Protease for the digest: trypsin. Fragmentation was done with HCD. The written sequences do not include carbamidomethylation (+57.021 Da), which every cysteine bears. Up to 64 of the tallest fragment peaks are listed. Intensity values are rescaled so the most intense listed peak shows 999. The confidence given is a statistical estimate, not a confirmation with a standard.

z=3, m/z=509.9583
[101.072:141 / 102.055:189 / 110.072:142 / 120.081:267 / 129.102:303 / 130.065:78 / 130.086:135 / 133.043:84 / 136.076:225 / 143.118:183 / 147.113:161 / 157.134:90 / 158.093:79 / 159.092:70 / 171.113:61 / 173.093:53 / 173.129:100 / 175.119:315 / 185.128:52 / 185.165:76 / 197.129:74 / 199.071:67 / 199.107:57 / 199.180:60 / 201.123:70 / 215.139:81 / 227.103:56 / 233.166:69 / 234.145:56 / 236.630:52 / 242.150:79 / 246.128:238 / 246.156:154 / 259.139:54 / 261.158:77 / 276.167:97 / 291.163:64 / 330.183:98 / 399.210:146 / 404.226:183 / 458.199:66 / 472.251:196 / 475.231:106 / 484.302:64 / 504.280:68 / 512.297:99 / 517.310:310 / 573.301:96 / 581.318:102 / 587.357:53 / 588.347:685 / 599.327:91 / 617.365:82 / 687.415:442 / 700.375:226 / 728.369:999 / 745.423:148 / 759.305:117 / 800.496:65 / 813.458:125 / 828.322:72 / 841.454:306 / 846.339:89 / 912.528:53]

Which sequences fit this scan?
#1 RQNLSEIVALQTR | firm

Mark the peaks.
ion	m/z
imm Q	101.072
imm E	102.055
int(VA-CO)	143.118
int(AL-CO)	157.134
y1-NH3	158.093
int(VA)	171.113
int(LS-CO)	173.129
y1	175.119
int(AL)	185.128
int(LS)	201.123
int(LQ)	242.150
y2-NH3	259.139
y2	276.167
b5-H2O^2	291.163
b3	399.210
y3	404.226
a4	484.302
parent-NH3^3	504.280
b4	512.297
y4	517.310
b5-H2O	581.318
y5	588.347
b5	599.327
y6	687.415
a6	700.375
b6	728.369
y7	800.496
a7	813.458
b7	841.454

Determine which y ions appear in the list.
y1, y2, y3, y4, y5, y6 and y7.

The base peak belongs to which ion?
At m/z 728.369: b6, corresponding to the first 6 residues (RQNLSE), charge 1+.

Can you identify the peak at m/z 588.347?
m/z 588.347, ion y5, the last 5 residues (ALQTR), charge 1+.

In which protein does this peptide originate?
Coiled-coil domain-containing protein 40 (CCDC40, Q4G0X9), residues 1059 to 1071.